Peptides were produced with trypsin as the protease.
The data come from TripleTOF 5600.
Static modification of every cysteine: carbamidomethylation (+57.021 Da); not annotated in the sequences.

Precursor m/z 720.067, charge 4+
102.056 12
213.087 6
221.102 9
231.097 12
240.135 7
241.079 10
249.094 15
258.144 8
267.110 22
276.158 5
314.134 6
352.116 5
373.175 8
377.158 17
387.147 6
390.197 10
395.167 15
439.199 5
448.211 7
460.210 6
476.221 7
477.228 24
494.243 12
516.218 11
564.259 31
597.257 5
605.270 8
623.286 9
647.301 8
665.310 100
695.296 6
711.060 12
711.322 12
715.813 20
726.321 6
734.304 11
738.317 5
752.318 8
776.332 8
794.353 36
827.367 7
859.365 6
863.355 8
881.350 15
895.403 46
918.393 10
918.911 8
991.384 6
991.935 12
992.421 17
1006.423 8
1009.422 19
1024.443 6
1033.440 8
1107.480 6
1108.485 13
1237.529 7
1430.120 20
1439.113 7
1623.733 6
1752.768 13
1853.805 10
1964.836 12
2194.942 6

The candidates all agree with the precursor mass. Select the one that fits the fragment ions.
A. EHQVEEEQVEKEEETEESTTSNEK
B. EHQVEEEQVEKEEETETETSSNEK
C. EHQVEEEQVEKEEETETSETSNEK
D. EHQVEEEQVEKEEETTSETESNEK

B fits best. Matches (b and y ions) = 19 for A, 24 for B, 21 for C and 16 for D.

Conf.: very strong
Fragment assignments:
y(2) 276.16
y(3) 390.20
y(4) 477.23
y(5) 564.26
y(6) 665.31
y(7) 794.35
y(8) 895.40
y(8)++ 448.21
y(9) 1024.44
b(2) 267.11
b(3) 395.17
b(4) 494.24
b(5) 623.29
b(6) 752.32
b(7) 881.35
b(8) 1009.42
b(9) 1108.49
b(10) 1237.53
b(13) 1623.73
b(14) 1752.77
b(15) 1853.81
b(16)++ 991.94
b(17)+++ 695.30
b(18)+++ 738.32
y(2)-H2O 258.14
y(3)-NH3 373.18
y(4)-NH3 460.21
y(6)-H2O 647.30
y(7)-H2O 776.33
y(8)-H2O++ 439.20
y(9)-H2O 1006.42
y(10)-H2O 1107.48
b(2)-H2O 249.09
b(3)-H2O 377.16
b(4)-H2O 476.22
b(5)-H2O 605.27
b(6)-H2O 734.30
b(7)-H2O 863.36
b(15)-H2O++ 918.39
b(16)-H2O 1964.84
b(17)-H2O++ 1033.44
b(18)-H2O 2194.94
a(1) 102.06
p-NH3++++ 715.81
int(ET-H2O) 213.09
int(ET) 231.10